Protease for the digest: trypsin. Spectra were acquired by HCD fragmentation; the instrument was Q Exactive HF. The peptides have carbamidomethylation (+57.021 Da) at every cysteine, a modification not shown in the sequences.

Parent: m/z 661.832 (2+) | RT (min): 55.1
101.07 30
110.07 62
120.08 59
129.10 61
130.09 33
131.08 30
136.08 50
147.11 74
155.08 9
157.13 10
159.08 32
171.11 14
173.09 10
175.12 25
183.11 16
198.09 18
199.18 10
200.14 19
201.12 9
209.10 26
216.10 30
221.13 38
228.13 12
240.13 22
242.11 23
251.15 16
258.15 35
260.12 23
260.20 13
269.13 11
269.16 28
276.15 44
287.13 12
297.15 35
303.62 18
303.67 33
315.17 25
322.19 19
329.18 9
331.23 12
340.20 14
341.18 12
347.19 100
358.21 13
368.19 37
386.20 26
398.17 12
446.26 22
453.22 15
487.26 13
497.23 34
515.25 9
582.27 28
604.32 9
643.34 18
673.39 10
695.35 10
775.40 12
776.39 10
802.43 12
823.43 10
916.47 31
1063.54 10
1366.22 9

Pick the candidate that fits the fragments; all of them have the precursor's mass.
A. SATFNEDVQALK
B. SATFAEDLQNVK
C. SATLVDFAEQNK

Best fit: A

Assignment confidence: 99%
Annotated peaks: imm Q (101.07), imm F (120.08), y1-H2O (129.10), y1-NH3 (130.09), a2 (131.08), y1 (147.11), b2 (159.08), b3-H2O (242.11), b3 (260.12), y2 (260.20), y3 (331.23), y6 (673.39), y7 (802.43), y8 (916.47), y9 (1063.54)